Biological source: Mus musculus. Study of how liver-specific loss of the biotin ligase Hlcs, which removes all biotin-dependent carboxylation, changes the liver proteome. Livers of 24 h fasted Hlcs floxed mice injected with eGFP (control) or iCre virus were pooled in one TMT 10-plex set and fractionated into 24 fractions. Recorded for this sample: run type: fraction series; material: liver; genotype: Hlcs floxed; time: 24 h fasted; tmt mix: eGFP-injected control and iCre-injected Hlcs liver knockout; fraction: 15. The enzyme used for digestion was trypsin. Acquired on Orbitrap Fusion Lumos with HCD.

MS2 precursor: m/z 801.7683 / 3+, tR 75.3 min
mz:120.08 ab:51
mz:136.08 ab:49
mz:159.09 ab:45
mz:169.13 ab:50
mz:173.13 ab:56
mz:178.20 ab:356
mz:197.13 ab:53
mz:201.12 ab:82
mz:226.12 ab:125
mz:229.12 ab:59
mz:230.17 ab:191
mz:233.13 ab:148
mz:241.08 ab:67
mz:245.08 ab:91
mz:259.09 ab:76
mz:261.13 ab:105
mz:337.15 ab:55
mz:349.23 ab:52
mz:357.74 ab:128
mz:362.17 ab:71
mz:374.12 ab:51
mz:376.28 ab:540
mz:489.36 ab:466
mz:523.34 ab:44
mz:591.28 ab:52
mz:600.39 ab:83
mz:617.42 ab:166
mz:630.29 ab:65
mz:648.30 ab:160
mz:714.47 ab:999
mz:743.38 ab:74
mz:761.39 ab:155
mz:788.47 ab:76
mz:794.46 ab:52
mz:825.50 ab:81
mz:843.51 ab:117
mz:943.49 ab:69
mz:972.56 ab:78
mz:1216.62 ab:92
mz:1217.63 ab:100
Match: M[Oxidation]ITSAAGIISLLDEEEPQLK[TMT6plex] - confident
Chemical formula: C102[13C]4H180N23[15N]O36S; Calculated monoisotopic mass: 2402.2817 Da; Precursor error: +0.6 ppm; Bond coverage: 12 of 19; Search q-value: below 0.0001; Protein match: 26S proteasome non-ATPase regulatory subunit 1 (Psmd1, Q3TXS7); Protein's organism: Mus musculus; Precursor neutral mass: 2402.283 Da; Stretches of unproven order: M1-I2, S4-A6, I9-L12, D13-E14
Interpreted peaks:
376.28,y(1)
489.36,y(2)
617.42,y(3)
714.47,y(4)
357.74,y(4)^2+
843.51,y(5)
972.56,y(6)
1216.62,y(8)
261.13,b(2)
362.17,b(3)
591.28,b(6)
648.30,b(7)
761.39,b(8)
600.39,y(3)-NH3
349.23,y(4)-NH3^2+
825.50,y(5)-H2O
197.13,b(2)-CH4SO
630.29,b(7)-H2O
743.38,b(8)-H2O
943.49,b(10)-H2O
233.13,a(2)
173.13,internal IS-CO
201.12,internal IS
226.12,internal PQ
229.12,internal LD
241.08,internal EE-H2O
245.08,internal DE
259.09,internal EE
374.12,internal DEE
230.17,tag ion
1217.63,y(8) isotope